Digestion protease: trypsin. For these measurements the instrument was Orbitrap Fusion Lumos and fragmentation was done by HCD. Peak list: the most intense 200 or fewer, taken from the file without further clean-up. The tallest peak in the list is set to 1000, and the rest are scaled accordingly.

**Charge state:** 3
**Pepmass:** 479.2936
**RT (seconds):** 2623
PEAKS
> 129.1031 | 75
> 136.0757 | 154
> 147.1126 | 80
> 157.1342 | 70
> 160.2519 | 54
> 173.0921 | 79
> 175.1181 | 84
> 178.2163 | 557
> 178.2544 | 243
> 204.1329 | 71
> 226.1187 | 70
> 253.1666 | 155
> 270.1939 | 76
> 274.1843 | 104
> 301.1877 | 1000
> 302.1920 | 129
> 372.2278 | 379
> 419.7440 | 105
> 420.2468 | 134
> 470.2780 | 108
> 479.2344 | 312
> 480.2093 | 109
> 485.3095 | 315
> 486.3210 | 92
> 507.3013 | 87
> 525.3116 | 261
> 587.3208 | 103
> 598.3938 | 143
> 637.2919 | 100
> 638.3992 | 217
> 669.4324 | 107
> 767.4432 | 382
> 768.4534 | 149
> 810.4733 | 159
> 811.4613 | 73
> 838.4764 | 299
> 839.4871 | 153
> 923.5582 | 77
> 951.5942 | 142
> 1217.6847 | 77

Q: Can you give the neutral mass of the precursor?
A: 1434.859 Da, where the mass equals 3 times (m/z − 1.00728).

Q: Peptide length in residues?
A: Its length is 14 residues.

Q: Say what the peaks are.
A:
* 147.1126 = y1 +K
* 204.1329 = y2 +G
* 301.1877 = y3 +P
* 372.2278 = y4 +A
* 485.3095 = y5 +L
* 598.3938 = y6 +L
* 669.4324 = y7 +A
* 270.1939 = b2 +LR
* 525.3116 = b5 +PGT
* 638.3992 = b6 +L
* 767.4432 = b7 +E
* 838.4764 = b8 +A
* 419.7440 = b8^2+
* 129.1031 = y1-H2O
* 253.1666 = b2-NH3
* 175.1181 = b3-H2O^2+
* 507.3013 = b5-H2O
* 226.1187 = int. APG
* 302.1920 = y3 isotope
* 768.4534 = b7 isotope
* 839.4871 = b8 isotope

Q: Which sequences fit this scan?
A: LRPGTLEALLAPGK
Probability correct: 99%

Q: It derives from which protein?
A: Uncharacterized protein (I4F81_001984, A0ACC3BN86, Pyropia yezoensis), residues 101 to 114.

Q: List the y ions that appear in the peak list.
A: y1, y2, y3, y4, y5, y6 and y7.